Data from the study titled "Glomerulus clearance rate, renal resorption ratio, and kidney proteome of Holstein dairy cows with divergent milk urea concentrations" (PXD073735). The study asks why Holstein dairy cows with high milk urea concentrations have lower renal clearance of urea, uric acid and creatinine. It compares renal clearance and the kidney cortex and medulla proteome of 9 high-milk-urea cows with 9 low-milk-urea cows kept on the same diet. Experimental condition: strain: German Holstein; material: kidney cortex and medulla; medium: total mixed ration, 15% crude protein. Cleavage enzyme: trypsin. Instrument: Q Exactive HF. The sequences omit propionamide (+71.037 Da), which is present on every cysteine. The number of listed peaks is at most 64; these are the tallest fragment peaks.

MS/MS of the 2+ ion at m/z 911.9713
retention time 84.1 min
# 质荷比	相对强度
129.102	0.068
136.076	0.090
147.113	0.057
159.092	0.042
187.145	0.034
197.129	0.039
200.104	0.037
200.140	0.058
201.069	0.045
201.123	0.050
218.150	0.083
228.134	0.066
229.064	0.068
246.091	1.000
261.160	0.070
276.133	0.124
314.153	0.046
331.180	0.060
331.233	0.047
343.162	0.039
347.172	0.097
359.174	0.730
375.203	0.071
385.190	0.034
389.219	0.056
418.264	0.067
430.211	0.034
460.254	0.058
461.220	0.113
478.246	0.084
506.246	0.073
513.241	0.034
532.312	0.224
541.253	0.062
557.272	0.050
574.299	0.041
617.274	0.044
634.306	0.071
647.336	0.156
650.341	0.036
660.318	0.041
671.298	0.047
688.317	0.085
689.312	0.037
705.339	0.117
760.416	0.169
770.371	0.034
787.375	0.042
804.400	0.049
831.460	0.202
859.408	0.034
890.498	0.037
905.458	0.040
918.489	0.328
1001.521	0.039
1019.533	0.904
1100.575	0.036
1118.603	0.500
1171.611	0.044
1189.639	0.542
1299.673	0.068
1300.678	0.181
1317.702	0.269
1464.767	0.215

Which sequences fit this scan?
#1 MNLFQAVTSALDNSLAK (confidence 0.99)

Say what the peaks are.
129.102 = y1-H2O; 147.113 = y1; 200.104 = internal QA; 200.140 = y2-H2O; 201.123 = y2-NH3; 218.150 = y2; 228.134 = internal NL; 229.064 = b2-NH3; 246.091 = b2; 261.160 = internal LF; 276.133 = internal FQ; 331.180 = a3; 331.233 = y3; 343.162 = internal LDN; 347.172 = internal FQA; 359.174 = b3; 375.203 = internal NLF; 389.219 = internal LFQ; 418.264 = y4; 460.254 = internal LFQA; 478.246 = a4; 506.246 = b4; 532.312 = y5; 617.274 = b5-NH3; 634.306 = b5; 647.336 = y6; 650.341 = y13-H2O++; 688.317 = b6-NH3; 705.339 = b6; 760.416 = y7; 787.375 = b7-NH3; 804.400 = b7; 831.460 = y8; 905.458 = b8; 918.489 = y9; 1001.521 = y10-H2O; 1019.533 = y10; 1118.603 = y11; 1189.639 = y12; 1299.673 = y13-H2O; 1300.678 = y13-NH3; 1317.702 = y13; 1464.767 = y14

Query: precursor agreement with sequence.
The theoretical m/z is 911.9720, which gives an error of -0.8 ppm.